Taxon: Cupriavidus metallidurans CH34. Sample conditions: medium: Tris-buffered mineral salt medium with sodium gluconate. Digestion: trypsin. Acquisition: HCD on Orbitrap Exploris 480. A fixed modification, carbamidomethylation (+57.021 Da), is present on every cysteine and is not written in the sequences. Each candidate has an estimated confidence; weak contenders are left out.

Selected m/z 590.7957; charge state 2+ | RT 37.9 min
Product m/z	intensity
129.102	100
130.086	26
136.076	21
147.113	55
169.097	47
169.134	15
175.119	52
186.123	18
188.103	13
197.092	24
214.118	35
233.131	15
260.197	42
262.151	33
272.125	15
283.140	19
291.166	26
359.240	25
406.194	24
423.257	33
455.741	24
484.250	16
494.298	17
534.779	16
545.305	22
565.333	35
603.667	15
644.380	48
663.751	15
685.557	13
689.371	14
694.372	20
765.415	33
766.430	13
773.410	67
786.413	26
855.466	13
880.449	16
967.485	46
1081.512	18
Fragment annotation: y1 +K (147.11), y2 +L (260.20), y3 +Y (423.26), y4 +A (494.30), y5 +A (565.33), y6 +E (694.37), y7 +A (765.42), y8 +D (880.45), y9 +S (967.49), y10 +N (1081.51), b2 +VN (214.12), y1-H2O (129.10), y1-NH3 (130.09), b2-NH3 (197.09), b3-H2O (283.14), a2 (186.12), internal-AEA (272.13), immonium Y (136.08)
Sequences that fit:
- VNSDAEAAYLK (confident)
Modifications: none | Chemical formula: C51H81N13O19 | Source protein: DUF924 domain-containing protein (Rmet_0900, Q1LPZ0) | Location: 184-194 | Organism: Cupriavidus metallidurans | Residues whose order the peaks leave open: none